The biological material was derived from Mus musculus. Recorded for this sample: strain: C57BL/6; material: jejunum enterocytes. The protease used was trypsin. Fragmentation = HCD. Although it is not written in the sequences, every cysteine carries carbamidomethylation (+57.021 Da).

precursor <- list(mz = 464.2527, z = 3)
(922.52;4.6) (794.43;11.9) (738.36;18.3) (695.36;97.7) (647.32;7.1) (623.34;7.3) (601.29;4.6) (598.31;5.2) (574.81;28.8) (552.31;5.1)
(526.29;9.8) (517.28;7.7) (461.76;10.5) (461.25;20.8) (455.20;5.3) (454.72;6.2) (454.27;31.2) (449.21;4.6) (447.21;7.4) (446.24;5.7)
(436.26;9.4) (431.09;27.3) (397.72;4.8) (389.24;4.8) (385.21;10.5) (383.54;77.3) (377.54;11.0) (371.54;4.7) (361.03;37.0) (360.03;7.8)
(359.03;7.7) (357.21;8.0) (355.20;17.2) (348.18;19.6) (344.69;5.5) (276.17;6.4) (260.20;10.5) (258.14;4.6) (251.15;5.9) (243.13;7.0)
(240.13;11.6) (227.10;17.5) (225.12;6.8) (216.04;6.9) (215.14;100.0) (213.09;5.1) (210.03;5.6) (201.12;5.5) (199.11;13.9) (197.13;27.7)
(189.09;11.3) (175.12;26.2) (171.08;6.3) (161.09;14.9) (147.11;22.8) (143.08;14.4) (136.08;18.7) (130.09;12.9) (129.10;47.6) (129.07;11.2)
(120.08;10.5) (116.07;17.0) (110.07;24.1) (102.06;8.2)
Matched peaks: 175.12 (y1), 461.25 (y4), 598.31 (y5), 695.36 (y6), 348.18 (y6^2+), 794.43 (y7), 397.72 (y7^2+), 922.52 (y8), 461.76 (y8^2+), 526.29 (y9^2+), 574.81 (y10^2+), 383.54 (y10^3+), 243.13 (b2), 517.28 (y9-H2O^2+), 225.12 (b2-H2O), 102.06 (a1), 215.14 (a2), 355.20 (int(PEK)), 357.21 (int(EKV)), 454.27 (int(PEKV)), 110.07 (Imm-H)
Ranking:
- EIPEKVPHSQAR: 99%
Modifications: none
Molecular formula: C60H99N19O19
Mass error: -0.1 ppm
Source protein: sn-1-specific diacylglycerol lipase ABHD11 (Abhd11, Q8K4F5)
Peptide ends: one end was not made by the enzyme
Stretches of unproven order: E1-I2, S9-A11